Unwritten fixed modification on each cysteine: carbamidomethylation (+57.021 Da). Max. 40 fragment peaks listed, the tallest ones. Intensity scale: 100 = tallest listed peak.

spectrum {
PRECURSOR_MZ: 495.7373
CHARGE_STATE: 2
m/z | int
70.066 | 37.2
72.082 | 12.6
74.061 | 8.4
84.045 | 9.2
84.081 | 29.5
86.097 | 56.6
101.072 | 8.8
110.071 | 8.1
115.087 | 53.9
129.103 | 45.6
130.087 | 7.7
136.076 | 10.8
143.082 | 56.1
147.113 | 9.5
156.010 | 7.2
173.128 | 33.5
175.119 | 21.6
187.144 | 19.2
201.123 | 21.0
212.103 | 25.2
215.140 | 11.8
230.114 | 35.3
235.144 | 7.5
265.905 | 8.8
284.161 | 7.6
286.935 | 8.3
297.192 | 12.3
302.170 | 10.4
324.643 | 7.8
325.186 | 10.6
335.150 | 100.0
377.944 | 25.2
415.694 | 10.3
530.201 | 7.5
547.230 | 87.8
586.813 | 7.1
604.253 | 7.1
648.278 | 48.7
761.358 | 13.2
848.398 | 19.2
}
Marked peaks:
70.066,P immonium
74.061,T immonium
86.097,L/I immonium
115.087,a2+
143.082,b2+
173.128,int(SL-CO)
175.119,y1+
187.144,int(LT-CO)
201.123,int(SL)
212.103,b3-H2O+
215.140,int(LT)
230.114,b3+
284.161,int(SLT-H2O)
302.170,int(SLT)
324.643,y5++
325.186,b4-H2O+
335.150,y2+
415.694,y7-H2O++
530.201,y4-NH3+
547.230,y4+
648.278,y5+
761.358,y6+
848.398,y7+
What it could be:
  AASLTPDCR (almost certain, 99%)
Modifications: only the fixed ones | Molecular formula: C39H67N13O15S | Calculated mass: 989.4600 Da | Precursor mass error: +0.0 ppm | Bond coverage: 6 of 8 | Observed mass: 989.460 Da | Order not fixed by the main ion series: P6-D7

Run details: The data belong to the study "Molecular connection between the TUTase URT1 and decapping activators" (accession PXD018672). The sample originates from Arabidopsis thaliana.